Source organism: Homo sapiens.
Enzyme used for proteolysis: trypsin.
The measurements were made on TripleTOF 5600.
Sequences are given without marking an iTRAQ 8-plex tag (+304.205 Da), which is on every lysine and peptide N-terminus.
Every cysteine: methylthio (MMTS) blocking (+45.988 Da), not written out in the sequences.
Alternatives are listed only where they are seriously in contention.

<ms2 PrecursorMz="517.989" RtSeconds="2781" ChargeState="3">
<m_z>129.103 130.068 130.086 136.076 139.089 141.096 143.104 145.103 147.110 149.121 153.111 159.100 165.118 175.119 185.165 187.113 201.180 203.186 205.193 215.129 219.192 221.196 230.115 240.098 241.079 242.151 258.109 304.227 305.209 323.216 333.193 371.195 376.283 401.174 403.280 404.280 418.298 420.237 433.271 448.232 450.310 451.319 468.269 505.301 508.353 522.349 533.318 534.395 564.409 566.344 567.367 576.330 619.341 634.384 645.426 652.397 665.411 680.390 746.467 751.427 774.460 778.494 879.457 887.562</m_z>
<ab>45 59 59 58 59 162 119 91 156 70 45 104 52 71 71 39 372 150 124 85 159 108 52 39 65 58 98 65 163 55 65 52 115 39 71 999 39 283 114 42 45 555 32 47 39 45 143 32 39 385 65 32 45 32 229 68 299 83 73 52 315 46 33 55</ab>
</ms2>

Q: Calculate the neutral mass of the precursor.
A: The neutral mass is 1550.945 Da, from (m/z − 1.00728) × 3.

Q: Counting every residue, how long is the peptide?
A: Residue count: 8.

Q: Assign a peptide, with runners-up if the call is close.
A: VIQEIVDK (99%)

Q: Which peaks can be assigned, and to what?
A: 240.10 is internal-QE-H2O; 242.15 is internal-IQ; 258.11 is internal-QE; 305.21 is tag ion; 376.28 is a1; 404.28 is b1; 451.32 is y1; 566.34 is y2; 645.43 is b3; 665.41 is y3; 746.47 is a4; 774.46 is b4; 778.49 is y4; 887.56 is b5

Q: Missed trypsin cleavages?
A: None present.